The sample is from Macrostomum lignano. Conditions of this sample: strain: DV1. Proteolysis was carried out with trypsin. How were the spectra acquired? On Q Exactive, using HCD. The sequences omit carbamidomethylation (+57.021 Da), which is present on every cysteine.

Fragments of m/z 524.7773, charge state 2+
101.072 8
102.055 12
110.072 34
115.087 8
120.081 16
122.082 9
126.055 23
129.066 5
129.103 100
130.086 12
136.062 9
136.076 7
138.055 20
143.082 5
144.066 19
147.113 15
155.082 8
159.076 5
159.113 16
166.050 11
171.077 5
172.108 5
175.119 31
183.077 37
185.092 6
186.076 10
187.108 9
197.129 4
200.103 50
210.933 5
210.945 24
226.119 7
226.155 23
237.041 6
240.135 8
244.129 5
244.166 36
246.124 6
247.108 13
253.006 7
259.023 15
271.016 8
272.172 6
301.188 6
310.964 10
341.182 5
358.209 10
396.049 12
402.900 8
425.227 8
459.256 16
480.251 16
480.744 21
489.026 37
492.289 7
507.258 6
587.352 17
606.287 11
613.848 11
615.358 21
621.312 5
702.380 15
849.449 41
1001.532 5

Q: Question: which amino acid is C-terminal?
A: It is lysine (K).

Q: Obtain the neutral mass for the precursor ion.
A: First m/z − 1.00728, then × 2: 1047.540 Da.

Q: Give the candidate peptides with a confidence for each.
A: AQFDKTNPK 99%

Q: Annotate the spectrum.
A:
mz,ion
147.11,y1 +K
244.17,y2 +P
358.21,y3 +N
459.26,y4 +T
587.35,y5 +K
702.38,y6 +D
849.45,y7 +F
425.23,y7++
200.10,b2 +AQ
129.10,y1-H2O
130.09,y1-NH3
226.16,y2-H2O
341.18,y3-NH3
480.25,y8-H2O++
480.74,y8-NH3++
183.08,b2-NH3
172.11,a2
101.07,imm(Q)
120.08,imm(F)

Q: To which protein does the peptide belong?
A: VWFD domain-containing protein (A0A1I8H5S9), residues 1362 to 1370 (other genes whose proteins hold it: 3).